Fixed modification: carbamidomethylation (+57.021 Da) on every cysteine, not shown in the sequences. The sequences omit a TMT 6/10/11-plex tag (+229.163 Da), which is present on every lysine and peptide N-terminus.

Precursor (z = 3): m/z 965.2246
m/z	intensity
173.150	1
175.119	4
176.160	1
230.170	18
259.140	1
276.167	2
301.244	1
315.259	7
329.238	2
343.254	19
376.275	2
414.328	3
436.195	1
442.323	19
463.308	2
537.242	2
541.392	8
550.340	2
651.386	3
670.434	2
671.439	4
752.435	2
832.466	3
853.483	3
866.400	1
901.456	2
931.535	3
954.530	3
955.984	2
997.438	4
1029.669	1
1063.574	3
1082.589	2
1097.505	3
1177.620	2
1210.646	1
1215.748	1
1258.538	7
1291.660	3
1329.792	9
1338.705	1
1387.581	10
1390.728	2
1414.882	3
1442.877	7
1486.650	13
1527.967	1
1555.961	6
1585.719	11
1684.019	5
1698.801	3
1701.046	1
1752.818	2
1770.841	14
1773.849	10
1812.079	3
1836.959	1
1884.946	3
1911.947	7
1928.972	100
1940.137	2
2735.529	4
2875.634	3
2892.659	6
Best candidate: VLETKWNLLQQQTTTTSSK [99%]
Mods: only the fixed ones; Elemental formula: C120[13C]12H220N29[15N]3O39; Calculated mass: 2892.6529 Da; Error: -0.3 ppm; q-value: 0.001; From protein: Keratin, type II cytoskeletal 4 (KRT4, P19013); Protein positions: 164-182; Neutral mass: 2892.652 Da; Order taken from the database: E3-K5
Fragment ions: b2 at 442.32, whole tag at 230.17, b7 at 1329.79, b8 at 1442.88, b9 at 1555.96, b10 at 1684.02, y7 at 954.53, a2 at 414.33, a8 at 1414.88, b11 at 1812.08, y6 at 853.48, y4 at 651.39, b1 at 329.24, y5 at 752.44, y3 at 550.34, y8 at 1082.59, b12 at 1940.14, y1 at 376.28, y2 at 463.31, a1 at 301.24, y9 at 1210.65, b5 at 1029.67, b6 at 1215.75, a9 at 1527.97, y10 at 1338.71

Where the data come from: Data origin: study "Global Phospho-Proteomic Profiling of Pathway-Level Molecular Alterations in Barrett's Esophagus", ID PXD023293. In terms of species, the sample is from Homo sapiens. Protein digestion was performed with trypsin. Mass spectrometer: Q Exactive HF-X. The peak lists were processed by MaxQuant, which moves fragments of known charge to their 1+ m/z.